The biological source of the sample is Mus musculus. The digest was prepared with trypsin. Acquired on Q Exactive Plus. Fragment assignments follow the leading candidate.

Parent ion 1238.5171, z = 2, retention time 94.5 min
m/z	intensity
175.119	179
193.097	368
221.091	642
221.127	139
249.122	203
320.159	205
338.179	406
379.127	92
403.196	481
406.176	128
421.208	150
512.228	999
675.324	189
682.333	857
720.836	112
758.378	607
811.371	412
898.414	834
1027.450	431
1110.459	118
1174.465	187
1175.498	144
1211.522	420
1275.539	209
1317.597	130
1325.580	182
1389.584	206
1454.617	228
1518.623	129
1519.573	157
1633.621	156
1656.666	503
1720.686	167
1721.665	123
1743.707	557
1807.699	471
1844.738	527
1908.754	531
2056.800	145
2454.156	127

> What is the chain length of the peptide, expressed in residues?
It contains 21 residues.

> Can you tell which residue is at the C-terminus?
Arginine (R)

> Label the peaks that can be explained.
175.12 → y1 +R
338.18 → y2 +Y
512.23 → y3 +C[Propionamide]
682.33 → y5 +GL
811.37 → y6 +E
898.41 → y7 +S
1027.45 → y8 +E
1174.47 → y9 +M[Oxidation]
1275.54 → y10 +T
1389.58 → y11 +N
1518.62 → y12 +E
1633.62 → y13 +D
1720.69 → y14 +S
1807.70 → y15 +S
1908.75 → y16 +T
221.09 → b2 +GY
320.16 → b3 +V
421.21 → b4 +T
1325.58 → y11-CH4SO
1454.62 → y12-CH4SO
1743.71 → y15-CH4SO
403.20 → b4-H2O
193.10 → a2
221.13 → internal TF-CO
249.12 → internal TF

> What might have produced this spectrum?
GYVTFTSSDENTM[Oxidation]ESEGLC[Propionamide]YR - fairly high

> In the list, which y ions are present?
y1, y2, y3, y5, y6, y7, y8, y9, y10, y11, y12, y13, y14, y15 and y16.